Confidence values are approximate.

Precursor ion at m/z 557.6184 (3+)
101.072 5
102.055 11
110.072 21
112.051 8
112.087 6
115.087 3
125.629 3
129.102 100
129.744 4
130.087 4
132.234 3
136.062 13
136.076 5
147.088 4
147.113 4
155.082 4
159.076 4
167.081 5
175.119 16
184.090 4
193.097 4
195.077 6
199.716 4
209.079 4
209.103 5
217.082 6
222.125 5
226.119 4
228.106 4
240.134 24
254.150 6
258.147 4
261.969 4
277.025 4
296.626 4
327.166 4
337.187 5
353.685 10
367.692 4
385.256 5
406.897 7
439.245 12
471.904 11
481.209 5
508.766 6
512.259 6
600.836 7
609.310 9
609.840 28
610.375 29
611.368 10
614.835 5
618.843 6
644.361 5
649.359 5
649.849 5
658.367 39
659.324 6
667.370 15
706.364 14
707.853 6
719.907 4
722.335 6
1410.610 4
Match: unidentified

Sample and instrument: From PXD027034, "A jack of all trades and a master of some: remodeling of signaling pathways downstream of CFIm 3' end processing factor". Sample origin: Homo sapiens. Sample conditions: material: cultured cells (cell line). Acquisition instrument: Q Exactive HF.